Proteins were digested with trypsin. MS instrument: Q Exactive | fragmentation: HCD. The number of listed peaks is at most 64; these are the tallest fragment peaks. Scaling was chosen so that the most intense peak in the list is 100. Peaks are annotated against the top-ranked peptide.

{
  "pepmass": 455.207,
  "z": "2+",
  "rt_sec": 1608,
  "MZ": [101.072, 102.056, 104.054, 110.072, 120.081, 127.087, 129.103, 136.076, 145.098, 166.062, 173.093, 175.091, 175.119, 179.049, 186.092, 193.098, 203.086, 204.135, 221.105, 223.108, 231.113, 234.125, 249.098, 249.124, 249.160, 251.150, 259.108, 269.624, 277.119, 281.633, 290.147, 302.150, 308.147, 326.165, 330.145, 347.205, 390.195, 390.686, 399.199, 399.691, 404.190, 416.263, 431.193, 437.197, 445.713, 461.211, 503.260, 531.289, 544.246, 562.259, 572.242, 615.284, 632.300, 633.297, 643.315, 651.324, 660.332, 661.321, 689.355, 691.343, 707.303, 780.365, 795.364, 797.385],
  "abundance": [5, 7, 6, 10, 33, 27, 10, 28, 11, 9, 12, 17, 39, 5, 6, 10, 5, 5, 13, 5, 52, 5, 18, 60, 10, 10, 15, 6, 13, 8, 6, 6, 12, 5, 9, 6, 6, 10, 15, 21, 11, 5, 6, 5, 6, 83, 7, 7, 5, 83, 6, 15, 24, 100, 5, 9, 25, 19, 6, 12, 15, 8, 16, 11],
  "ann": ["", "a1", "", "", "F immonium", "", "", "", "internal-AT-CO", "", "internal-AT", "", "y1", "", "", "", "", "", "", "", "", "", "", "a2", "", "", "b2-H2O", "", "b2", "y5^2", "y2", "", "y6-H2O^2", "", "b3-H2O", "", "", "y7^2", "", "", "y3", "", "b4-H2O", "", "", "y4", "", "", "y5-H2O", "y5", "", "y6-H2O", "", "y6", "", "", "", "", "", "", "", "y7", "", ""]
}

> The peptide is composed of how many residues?
Residues: 8.

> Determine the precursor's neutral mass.
908.399 Da, from (m/z − 1.00728) × 2.

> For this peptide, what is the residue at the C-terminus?
R (arginine).

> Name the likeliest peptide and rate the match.
* EFATGNDR (99%)

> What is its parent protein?
14-3-3 protein epsilon (YWHAE, Q5ZMT0, Gallus gallus), residues 134 to 141 (other genes whose proteins hold it: 11).

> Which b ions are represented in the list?
b2.